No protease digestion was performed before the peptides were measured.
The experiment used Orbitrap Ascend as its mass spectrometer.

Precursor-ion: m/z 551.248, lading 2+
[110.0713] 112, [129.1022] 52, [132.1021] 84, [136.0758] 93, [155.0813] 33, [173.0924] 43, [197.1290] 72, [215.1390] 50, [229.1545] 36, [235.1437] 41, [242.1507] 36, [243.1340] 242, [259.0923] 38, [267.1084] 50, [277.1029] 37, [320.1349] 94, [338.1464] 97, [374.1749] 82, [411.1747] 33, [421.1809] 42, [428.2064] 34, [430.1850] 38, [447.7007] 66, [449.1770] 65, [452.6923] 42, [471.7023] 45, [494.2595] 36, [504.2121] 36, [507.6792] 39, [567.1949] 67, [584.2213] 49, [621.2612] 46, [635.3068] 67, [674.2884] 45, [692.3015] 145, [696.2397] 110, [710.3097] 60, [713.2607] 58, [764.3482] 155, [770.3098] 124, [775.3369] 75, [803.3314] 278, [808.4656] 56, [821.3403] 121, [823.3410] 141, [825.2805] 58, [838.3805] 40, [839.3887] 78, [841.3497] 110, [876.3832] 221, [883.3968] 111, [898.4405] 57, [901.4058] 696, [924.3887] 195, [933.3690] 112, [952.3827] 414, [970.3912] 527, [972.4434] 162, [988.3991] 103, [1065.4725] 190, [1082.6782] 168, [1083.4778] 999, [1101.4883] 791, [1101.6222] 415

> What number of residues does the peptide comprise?
9 residues long.

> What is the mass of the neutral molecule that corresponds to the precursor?
The value is 1100.481 Da, the product of (m/z − 1.00728) and 2.

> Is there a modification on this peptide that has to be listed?
No, there is none to report.

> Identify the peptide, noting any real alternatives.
{"EAHEKDMEL": "99%"}

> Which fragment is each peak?
132.1021 is y1, 635.3068 is y5, 764.3482 is y6, 901.4058 is y7, 972.4434 is y8, 338.1464 is b3, 710.3097 is b6, 841.3497 is b7, 421.1809 is b7 2+, 970.3912 is b8, 243.1340 is y2-H2O, 374.1749 is y3-H2O, 883.3968 is y7-H2O, 320.1349 is b3-H2O, 449.1770 is b4-H2O, 692.3015 is b6-H2O, 823.3410 is b7-H2O, 952.3827 is b8-H2O, 173.0924 is a2, 1101.4883 is precursor, 504.2121 is int. EKDM, 110.0713 is immonium H

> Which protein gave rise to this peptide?
E3 ubiquitin-protein ligase makorin-3 (MKRN3, Q13064), residues 291 to 299 (shared; other genes: 1).

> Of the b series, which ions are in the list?
b3, b6, b7 and b8.

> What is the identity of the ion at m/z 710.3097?
What appears at m/z 710.3097 is b6, namely the first 6 residues (EAHEKD), charge 1+.